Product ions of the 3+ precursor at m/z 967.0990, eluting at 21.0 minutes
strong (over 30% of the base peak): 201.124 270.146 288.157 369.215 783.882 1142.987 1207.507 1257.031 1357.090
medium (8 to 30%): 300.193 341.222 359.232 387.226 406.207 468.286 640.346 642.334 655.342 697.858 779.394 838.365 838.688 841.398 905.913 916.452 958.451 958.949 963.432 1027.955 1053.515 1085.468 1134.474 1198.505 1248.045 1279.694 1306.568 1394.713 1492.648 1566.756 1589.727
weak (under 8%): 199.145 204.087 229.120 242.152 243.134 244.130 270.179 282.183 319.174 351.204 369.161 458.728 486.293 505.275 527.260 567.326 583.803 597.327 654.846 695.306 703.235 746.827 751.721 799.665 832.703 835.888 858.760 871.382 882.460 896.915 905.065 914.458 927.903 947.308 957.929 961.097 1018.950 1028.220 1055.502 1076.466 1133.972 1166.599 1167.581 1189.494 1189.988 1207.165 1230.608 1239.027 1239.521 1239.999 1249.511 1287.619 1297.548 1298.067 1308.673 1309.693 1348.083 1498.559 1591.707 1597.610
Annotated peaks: 1257.031 y22(2+), 1207.507 y21(2+), 369.215 b4-18, 270.146 b3-18, 288.157 b3, 1142.987 y20(2+), 783.882 y14(2+), 201.124 int. VT, 1357.090 y24(2+), 387.226 b4, 1085.468 y19(2+), 1198.505 y21-18(2+), 916.452 y8, 779.394 y7, 1053.515 y9, 905.913 y16(2+), 642.334 y6, 963.432 y17(2+), 1027.955 y18(2+), 1306.568 y23(2+), 1279.694 y11, 697.858 y12(2+), 406.207 y4, 1394.713 y12, 1566.756 y14, 640.346 y11(2+), 841.398 y15(2+), 1134.474 y20-17(2+), 300.193 int. VTV, 468.286 b5-18, 359.232 a4, 1018.950 y18-18(2+), 896.915 y16-18(2+), 505.275 y5, 486.293 b5, 527.260 y9(2+), 1166.599 y10, 229.120 int. VE, 199.145 int. VV, 458.728 y8(2+), 1348.083 y24-18(2+), 1133.972 y20-18(2+), 319.174 y3, 871.382 y23(3+), 905.065 y24(3+), 597.327 b6-18, 244.130 int. VSG, 282.183 int. VTV-18, 583.803 y10(2+), 961.097 precursor-18(3+), 1076.466 y19-18(2+), 1298.067 y23-17(2+)
Call: SVTVVEDDEDEDGDDLIHHHHVSGSR [confident]
Molecular formula: C118H179N37O49 | Calculated monoisotopic mass: 2898.2652 Da | Mass error: +3.4 ppm | Intensity explained: 79% | Cleavages seen: 21 of 25 | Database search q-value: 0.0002 | Organism: Equus caballus | Stretches of unproven order: S1-V2, G13-D14, G24-R26

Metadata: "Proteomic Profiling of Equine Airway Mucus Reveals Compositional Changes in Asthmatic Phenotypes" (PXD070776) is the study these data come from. The material is from Equus caballus. Sample conditions: material: airway mucus from bronchoalveolar lavage fluid; extract: Alcian Blue precipitated mucus pellet, FASP tryptic digest. The sample was digested using trypsin. Mass spectrometer: Q Exactive HF. Fragmentation method: HCD.